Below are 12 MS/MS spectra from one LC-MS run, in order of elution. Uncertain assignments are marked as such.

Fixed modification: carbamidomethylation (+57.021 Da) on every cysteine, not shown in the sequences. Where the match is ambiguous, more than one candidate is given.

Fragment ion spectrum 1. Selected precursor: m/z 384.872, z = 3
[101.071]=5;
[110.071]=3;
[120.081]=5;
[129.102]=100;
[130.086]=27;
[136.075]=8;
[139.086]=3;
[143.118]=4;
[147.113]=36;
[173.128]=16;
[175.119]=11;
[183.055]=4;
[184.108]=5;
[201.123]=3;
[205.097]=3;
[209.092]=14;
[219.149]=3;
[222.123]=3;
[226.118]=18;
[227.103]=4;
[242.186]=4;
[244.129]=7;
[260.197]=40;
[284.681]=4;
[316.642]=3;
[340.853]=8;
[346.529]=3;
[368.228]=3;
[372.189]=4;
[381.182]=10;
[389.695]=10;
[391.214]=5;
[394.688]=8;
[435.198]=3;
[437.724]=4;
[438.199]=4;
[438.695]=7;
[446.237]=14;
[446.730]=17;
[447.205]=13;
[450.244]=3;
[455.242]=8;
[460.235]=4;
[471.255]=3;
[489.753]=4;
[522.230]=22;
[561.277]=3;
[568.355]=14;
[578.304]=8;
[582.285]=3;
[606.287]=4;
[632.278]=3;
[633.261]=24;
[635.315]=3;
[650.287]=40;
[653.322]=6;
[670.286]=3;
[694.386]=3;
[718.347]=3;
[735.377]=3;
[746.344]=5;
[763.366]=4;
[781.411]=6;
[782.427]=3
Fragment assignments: y1-H2O = 129.10; y2 = 260.20; y1 = 147.11; y1-NH3 = 130.09; int SYRD = 522.23; b2-H2O = 226.12; y7-NH3 2+ = 446.73; y7-H2O 2+ = 446.24; b7 2+ = 447.21; b6 2+ = 389.70; b6-NH3 2+ = 381.18; imm. Y = 136.08; y7 2+ = 455.24; b2 = 244.13; b7-NH3 2+ = 438.70; y6 2+ = 391.21; imm. Q = 101.07; b7-H2O 2+ = 438.20; y2-H2O = 242.19; b2-NH3 = 227.10; b3 = 372.19; y8 3+ = 346.53; y5 = 694.39; int YRD = 435.20
Rank 1: DKQSYRDLK
ID confidence: confident, 99%

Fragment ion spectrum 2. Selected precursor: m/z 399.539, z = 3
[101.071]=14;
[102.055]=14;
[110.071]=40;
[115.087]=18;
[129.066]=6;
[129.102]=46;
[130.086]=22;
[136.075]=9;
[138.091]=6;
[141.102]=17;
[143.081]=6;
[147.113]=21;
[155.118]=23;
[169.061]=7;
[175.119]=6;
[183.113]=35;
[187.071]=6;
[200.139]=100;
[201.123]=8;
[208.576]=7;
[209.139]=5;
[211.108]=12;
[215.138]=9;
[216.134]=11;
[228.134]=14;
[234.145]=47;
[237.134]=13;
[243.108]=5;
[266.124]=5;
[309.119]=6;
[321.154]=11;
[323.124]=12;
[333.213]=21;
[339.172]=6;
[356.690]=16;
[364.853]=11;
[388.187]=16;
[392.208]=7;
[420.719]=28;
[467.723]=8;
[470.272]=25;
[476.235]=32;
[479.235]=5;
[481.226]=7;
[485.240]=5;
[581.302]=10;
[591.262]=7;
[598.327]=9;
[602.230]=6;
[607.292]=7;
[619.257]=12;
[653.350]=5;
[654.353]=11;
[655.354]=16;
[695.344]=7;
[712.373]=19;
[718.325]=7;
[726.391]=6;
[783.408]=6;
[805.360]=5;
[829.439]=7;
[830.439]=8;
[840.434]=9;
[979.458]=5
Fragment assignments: a2 = 200.14; y2 = 234.15; y1-H2O = 129.10; imm. H = 110.07; y9-H2O 2+ = 476.24; y8 2+ = 420.72; y4 = 470.27; y1-NH3 = 130.09; y1 = 147.11; y3 = 333.21; y6 = 712.37; y6 2+ = 356.69; b2 = 228.13; imm. E = 102.06; imm. Q = 101.07; int HV = 237.13; b2-NH3 = 211.11; y2-H2O = 216.13; y5-NH3 = 581.30; y5 = 598.33; y8 = 840.43; y6-NH3 = 695.34; y7 2+ = 392.21; int EG-H2O = 169.06; int GA = 129.07; int EG = 187.07; y7 = 783.41; int HV-CO = 209.14; int QH = 266.12; b5 = 485.24; int NQHV = 479.24; int NQ = 243.11
Rank 1: NLEGANQHVSK
ID confidence: confident, 99%

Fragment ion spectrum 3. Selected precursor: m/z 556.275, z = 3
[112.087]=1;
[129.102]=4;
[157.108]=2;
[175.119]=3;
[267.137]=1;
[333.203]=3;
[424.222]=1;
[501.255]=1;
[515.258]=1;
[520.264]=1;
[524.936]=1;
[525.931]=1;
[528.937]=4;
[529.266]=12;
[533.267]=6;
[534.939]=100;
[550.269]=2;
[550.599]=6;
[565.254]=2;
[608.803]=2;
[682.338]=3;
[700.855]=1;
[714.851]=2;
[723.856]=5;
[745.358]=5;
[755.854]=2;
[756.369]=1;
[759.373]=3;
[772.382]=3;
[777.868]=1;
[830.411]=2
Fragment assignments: prec-CH4SO 3+ = 534.94; y5 = 533.27; prec-NH3 3+ = 550.60; y15-CH4SO 2+ = 723.86; y7-NH3 = 759.37; y14 2+ = 682.34; y1 = 175.12; prec-H2O 3+ = 550.27; y8-NH3 = 830.41; y13 2+ = 608.80; b5 = 565.25; y15 2+ = 755.85; y1-H2O = 157.11; imm. R-NH3 = 112.09; b5-CH4SO = 501.26; y5-H2O = 515.26; y8 2+ = 424.22; y5 2+ = 267.14
Rank 1: RM(ox)FGGPGTASRPSSSR
ID confidence: fairly confident, 90%

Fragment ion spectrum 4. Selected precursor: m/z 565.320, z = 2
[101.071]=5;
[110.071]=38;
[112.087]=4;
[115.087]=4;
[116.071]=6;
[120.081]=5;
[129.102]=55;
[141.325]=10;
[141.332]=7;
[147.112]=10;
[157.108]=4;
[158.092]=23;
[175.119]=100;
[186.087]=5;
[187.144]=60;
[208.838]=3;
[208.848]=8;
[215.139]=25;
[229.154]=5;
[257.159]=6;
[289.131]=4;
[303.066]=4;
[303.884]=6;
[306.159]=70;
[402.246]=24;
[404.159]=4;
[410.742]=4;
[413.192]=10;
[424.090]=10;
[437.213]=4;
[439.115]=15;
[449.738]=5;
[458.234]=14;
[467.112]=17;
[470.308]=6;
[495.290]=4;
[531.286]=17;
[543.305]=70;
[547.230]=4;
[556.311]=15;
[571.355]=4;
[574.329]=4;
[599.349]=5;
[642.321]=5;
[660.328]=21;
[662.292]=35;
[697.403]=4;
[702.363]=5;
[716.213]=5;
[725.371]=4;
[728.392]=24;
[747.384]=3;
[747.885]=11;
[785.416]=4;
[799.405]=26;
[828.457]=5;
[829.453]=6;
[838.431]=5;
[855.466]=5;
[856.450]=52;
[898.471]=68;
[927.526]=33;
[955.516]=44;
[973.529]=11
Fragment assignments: y1 = 175.12; y8-NH3 = 898.47; a2 = 187.14; b8 = 856.45; b9 = 955.52; a9 = 927.53; y7-NH3 = 799.41; b2 = 215.14; y4 = 402.25; b6 = 728.39; y1-NH3 = 158.09; y6 = 660.33; y5 = 531.29; prec-H2O 2+ = 556.31; b4 = 470.31; y2-NH3 = 257.16; y8-NH3 2+ = 449.74; y6-H2O = 642.32; b5 = 599.35; a8 = 828.46; a5 = 571.36; imm. R-NH3 = 112.09; y1-H2O = 157.11; b7 = 785.42
Rank 1: TIVREEGAVR
ID confidence: confident, 99%

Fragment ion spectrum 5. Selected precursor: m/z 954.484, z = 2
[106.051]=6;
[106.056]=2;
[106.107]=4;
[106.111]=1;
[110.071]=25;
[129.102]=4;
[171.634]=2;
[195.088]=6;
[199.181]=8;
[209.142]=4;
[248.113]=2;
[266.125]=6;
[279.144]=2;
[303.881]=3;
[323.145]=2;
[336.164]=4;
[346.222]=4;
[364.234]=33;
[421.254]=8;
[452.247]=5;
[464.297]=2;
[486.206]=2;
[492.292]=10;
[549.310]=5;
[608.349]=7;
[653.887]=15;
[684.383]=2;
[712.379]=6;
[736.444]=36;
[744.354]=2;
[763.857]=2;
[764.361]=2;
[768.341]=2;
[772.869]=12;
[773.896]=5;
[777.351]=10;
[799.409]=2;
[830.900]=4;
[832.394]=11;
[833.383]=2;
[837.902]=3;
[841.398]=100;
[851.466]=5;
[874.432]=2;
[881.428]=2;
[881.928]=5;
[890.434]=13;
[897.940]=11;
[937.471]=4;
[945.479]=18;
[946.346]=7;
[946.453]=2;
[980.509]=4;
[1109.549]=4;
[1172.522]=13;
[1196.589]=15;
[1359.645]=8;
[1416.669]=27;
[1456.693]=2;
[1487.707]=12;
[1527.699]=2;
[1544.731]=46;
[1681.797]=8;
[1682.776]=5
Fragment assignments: y15 2+ = 841.40; y14 = 1544.73; y6 = 736.44; b3 = 364.23; y12 = 1416.67; imm. H = 110.07; prec-H2O 2+ = 945.48; y10 = 1196.59; b11 = 1172.52; y14 2+ = 772.87; y13 = 1487.71; y15-H2O 2+ = 832.39; y16 2+ = 897.94; b5 = 492.29; a2 = 199.18; y11 = 1359.65; y15 = 1681.80; b4 = 421.25; y5 = 608.35; b7 = 712.38; int HGA = 266.13; int HG = 195.09; y7 = 851.47; y4 = 452.25; b6 = 549.31; y8 = 980.51; b15 2+ = 830.90; y1-H2O = 129.10; b3-H2O = 346.22; y9 = 1109.55; b13 = 1456.69; a5 = 464.30; y13 2+ = 744.35; y14-NH3 = 1527.70; b16 2+ = 881.43; int HGAG = 323.15; y14-NH3 2+ = 764.36; a7 = 684.38; y14-H2O 2+ = 763.86; b8 = 799.41
Rank 1: IIHGAGYSEEDKRGFTK
ID confidence: confident, 99%

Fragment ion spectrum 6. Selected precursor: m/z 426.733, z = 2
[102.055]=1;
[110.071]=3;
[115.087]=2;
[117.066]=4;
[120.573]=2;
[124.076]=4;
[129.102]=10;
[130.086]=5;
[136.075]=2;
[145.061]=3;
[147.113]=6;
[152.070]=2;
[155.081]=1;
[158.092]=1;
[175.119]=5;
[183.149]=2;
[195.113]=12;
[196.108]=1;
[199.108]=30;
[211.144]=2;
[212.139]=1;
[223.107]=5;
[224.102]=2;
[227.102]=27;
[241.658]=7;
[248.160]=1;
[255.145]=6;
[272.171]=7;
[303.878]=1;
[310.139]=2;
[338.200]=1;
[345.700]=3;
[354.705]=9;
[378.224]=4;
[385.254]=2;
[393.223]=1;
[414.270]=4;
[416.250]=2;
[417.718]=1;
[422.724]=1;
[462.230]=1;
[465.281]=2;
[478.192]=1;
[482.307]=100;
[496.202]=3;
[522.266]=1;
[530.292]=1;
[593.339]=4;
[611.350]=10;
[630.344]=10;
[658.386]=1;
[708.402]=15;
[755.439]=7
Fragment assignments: y4 = 482.31; int PE-CO = 199.11; int PE = 227.10; y6 = 708.40; y5 = 611.35; y6 2+ = 354.71; y4 2+ = 241.66; y2 = 272.17; y2-NH3 = 255.15; y1 = 175.12; y5-H2O = 593.34; a2 = 117.07; b2 = 145.06; y6-H2O 2+ = 345.70; int PL-CO = 183.15; b3-H2O = 224.10; y3 = 385.25; y4-NH3 = 465.28; int PL = 211.14; imm. E = 102.06; y1-NH3 = 158.09
Rank 1: GSPEPLPR
ID confidence: confident, 99%

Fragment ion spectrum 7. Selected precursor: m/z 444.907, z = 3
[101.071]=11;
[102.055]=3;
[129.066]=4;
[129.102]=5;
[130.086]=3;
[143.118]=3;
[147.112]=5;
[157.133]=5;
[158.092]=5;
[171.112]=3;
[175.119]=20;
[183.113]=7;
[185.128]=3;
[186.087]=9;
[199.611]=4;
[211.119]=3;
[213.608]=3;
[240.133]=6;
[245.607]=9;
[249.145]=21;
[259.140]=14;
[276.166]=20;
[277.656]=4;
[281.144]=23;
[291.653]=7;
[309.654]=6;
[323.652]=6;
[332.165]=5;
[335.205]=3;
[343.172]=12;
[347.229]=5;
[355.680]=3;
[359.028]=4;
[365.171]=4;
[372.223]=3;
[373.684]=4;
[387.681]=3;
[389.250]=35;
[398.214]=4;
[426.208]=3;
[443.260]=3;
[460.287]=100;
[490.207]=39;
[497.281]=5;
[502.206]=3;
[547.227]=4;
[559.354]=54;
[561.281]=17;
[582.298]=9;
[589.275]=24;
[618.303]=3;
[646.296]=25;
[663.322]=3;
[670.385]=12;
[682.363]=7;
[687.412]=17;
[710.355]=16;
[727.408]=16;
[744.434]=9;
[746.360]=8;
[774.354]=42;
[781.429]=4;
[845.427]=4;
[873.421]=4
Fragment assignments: y4 = 460.29; y5 = 559.35; b7 = 774.35; b4 = 490.21; y3 = 389.25; b6 = 646.30; b5 = 589.28; y2 = 276.17; y1 = 175.12; a5 = 561.28; y6 = 687.41; y7-NH3 = 727.41; b7-CH4SO = 710.36; y2-NH3 = 259.14; y6-NH3 = 670.39; b3 = 343.17; imm. Q = 101.07; y7 = 744.43; b4 2+ = 245.61; b6-CH4SO = 582.30; int GQ = 186.09; a7 = 746.36; b6 2+ = 323.65; int AI-CO = 157.13; y1-NH3 = 158.09; a8 = 845.43; b8 = 873.42; a6 = 618.30; int VA = 171.11; b4-CH4SO = 426.21; y6-H2O 2+ = 335.21; int VA-CO = 143.12; y4-NH3 = 443.26; y3-NH3 = 372.22; b2-NH3 = 211.12; int AI = 185.13; b7 2+ = 387.68
Rank 1: ARDM(ox)VGQVAITR
ID confidence: confident, 99%

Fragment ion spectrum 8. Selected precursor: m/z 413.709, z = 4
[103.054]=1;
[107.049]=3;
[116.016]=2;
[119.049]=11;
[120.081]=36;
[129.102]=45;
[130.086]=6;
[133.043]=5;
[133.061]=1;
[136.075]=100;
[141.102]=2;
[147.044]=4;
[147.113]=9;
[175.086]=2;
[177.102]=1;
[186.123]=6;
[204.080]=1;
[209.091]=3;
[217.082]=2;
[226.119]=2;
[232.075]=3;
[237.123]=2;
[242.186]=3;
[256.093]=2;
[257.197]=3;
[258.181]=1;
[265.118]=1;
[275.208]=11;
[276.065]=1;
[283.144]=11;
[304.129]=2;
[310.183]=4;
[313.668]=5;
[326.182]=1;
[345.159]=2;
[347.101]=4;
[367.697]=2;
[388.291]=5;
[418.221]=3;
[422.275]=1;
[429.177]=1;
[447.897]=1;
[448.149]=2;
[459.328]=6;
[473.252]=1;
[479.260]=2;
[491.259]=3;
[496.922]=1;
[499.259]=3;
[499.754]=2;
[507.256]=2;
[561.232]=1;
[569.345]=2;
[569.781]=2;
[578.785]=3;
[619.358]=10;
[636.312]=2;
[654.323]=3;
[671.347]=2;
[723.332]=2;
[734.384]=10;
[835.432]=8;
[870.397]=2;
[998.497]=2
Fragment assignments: imm. Y = 136.08; y1-H2O = 129.10; imm. F = 120.08; y2 = 275.21; a2 = 283.14; y6 = 734.38; y5 = 619.36; y1 = 147.11; y7 = 835.43; int GK = 186.12; y1-NH3 = 130.09; y4 = 459.33; imm. C(cam) = 133.04; y3 = 388.29; y5 2+ = 310.18; int DCA = 347.10; b6 = 654.32; int CA = 232.08; int IK = 242.19; y7 2+ = 418.22; y2-H2O = 257.20; y10 2+ = 578.79; y8 = 998.50; int TY-CO = 237.12; y12 2+ = 671.35; int CAI = 345.16; y8 2+ = 499.75; y10-H2O 2+ = 569.78; y6 2+ = 367.70; b6-H2O = 636.31; int TDCA = 448.15; int TD = 217.08; y2-NH3 = 258.18; int CAIK = 473.25; y12 3+ = 447.90; y13 3+ = 496.92; int TY = 265.12; int CA-CO = 204.08; int DC = 276.07
Rank 1: YFGKGTYTDCAIKK
ID confidence: confident, 99%

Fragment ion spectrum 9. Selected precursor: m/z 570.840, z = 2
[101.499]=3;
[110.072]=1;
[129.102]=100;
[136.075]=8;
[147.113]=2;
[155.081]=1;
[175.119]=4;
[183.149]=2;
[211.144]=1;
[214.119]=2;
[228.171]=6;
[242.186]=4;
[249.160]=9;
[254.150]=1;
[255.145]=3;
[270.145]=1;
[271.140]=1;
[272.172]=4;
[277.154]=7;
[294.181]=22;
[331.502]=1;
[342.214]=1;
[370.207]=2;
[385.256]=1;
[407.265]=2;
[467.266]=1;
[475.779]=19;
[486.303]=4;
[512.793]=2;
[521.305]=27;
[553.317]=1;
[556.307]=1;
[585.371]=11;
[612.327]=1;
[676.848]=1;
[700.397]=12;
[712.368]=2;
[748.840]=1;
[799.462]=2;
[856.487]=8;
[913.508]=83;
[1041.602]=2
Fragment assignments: y9 = 913.51; y10 2+ = 521.31; y6 = 700.40; y5 = 585.37; y8 = 856.49; b2 = 228.17; y4 = 486.30; y1 = 175.12; y2 = 272.17; y2-NH3 = 255.15; y7 = 799.46; y10-NH3 2+ = 512.79; int GGV = 214.12; y10 = 1041.60; b4 = 342.21; b2-NH3 = 211.14; b6-NH3 2+ = 270.15; y3 = 385.26; b6 = 556.31
Rank 1: VKGGVDVTLPR
ID confidence: confident, 99%

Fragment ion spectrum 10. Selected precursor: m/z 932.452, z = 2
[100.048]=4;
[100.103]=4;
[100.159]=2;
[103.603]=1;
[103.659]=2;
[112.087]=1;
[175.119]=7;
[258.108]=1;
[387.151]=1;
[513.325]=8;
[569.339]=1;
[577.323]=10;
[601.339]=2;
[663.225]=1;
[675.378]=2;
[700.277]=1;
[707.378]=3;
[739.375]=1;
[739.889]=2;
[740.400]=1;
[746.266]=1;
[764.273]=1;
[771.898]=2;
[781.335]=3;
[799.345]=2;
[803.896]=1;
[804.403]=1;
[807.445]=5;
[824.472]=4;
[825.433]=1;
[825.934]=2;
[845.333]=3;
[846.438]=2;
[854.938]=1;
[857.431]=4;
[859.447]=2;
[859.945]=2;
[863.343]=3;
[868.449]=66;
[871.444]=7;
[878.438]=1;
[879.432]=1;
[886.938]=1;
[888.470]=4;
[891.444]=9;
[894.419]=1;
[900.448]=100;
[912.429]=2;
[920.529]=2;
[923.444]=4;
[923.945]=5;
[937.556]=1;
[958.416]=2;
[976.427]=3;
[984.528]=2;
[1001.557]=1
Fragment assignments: prec-CH4SO 2+ = 900.45; y4 = 577.32; y4-CH4SO = 513.33; y7-NH3 = 871.44; y1 = 175.12; prec-NH3 2+ = 923.95; y7-CH4SO = 824.47; y7 = 888.47; prec-H2O 2+ = 923.44; b9 = 976.43; b8-H2O = 845.33; b8 = 863.34; y12-CH4SO 2+ = 707.38; y13-CH4SO 2+ = 771.90; y10 2+ = 601.34; b9-CH4SO = 912.43; b8-CH4SO = 799.35; y8-NH3 = 984.53; b9-H2O = 958.42; y13 2+ iso1 = 804.40; y10-CH4SO 2+ = 569.34; y8-CH4SO = 937.56; b7 = 764.27; y13 2+ = 803.90; b3 = 258.11; imm. R-NH3 = 112.09; y12 2+ = 739.38; y8 = 1001.56; b6 = 663.23; b4 = 387.15; b7-H2O = 746.27; b7-CH4SO = 700.28
Rank 1: GAEEM(ox)ETVIPVDVM(ox)RR
ID confidence: confident, 99%

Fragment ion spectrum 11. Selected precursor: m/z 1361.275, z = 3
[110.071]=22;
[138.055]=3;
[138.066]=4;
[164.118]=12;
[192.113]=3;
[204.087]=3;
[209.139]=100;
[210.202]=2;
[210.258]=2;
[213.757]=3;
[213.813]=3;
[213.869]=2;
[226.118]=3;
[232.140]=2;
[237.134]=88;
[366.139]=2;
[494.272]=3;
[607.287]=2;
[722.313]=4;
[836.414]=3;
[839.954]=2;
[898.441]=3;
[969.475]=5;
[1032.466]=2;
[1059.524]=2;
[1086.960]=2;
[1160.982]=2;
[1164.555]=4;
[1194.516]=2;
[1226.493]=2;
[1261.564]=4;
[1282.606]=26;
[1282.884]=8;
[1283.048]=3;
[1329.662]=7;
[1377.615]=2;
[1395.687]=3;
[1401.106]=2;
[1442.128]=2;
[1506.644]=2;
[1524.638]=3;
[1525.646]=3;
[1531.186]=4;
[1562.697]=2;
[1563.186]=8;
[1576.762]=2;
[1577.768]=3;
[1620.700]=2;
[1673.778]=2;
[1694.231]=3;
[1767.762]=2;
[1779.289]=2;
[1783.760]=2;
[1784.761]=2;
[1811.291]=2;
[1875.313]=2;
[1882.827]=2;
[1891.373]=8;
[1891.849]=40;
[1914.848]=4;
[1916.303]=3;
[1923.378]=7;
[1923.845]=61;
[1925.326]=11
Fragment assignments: a2 = 209.14; b2 = 237.13; y12 = 1282.61; imm. H = 110.07; y27 2+ iso1 = 1563.19; y9 = 969.48; b17-H2O = 1914.85; y13 = 1395.69; int PGA = 226.12; y4 = 494.27; y8 = 898.44; y27 2+ = 1562.70; y2 = 232.14; int PGASFF = 607.29; y15 = 1673.78
Rank 1: HVPGASFFDIEECRDTASPYEMM(ox)LPSEAGFAEYVGR
ID confidence: tentative, 50%
Competing matches: HVPGASFFDIEECRDTASPYEM(ox)MLPSEAGFAEYVGR (tentative, 40%)
These differ only in where the modification sits.

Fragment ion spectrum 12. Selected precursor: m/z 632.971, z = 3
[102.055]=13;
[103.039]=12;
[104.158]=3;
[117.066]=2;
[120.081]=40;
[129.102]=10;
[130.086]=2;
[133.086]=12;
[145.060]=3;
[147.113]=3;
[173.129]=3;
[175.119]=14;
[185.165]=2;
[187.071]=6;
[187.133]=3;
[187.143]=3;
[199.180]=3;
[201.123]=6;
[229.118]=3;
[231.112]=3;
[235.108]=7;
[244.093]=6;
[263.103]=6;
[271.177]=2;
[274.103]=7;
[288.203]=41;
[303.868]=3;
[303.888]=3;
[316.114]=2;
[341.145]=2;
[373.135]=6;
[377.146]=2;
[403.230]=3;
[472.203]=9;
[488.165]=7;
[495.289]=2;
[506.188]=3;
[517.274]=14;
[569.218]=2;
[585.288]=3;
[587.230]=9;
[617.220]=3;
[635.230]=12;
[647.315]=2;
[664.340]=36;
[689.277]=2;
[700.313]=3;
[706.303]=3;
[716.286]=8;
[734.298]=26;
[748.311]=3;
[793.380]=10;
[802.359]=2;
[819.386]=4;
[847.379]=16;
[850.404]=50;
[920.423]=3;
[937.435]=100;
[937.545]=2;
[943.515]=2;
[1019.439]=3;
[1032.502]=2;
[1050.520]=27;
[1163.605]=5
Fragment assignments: y8 = 937.44; y7 = 850.40; y2 = 288.20; imm. F = 120.08; y5 = 664.34; y9 = 1050.52; b7 = 734.30; b8 = 847.38; y4 = 517.27; y1 = 175.12; imm. E = 102.06; b6 = 635.23; y6 = 793.38; b7-H2O = 716.29; a2 = 235.11; int SGE = 274.10; int GGE = 244.09; int IS = 201.12; b2 = 263.10; int GE = 187.07; int GGEE = 373.14; y10 = 1163.61; a8 = 819.39; int SG = 145.06; int IS-CO = 173.13; b6-H2O = 617.22; y3 = 403.23; a7 = 706.30; int EV = 229.12; b5 = 506.19; y5-NH3 = 647.32; int GEE = 316.11; y9-H2O = 1032.50; int SG-CO = 117.07; y2-NH3 = 271.18; b4 = 377.15
Rank 1: FDGGEEVLISGEFNDLR
ID confidence: confident, 99%

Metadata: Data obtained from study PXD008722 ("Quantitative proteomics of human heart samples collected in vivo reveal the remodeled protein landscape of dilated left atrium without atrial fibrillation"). Organism: Homo sapiens. Sample details: material: right atrium biopsy; clinical group: mitral valve regurgitation; fraction: 12. Enzyme used for proteolysis: trypsin. Fragmentation: HCD; instrument: Q Exactive.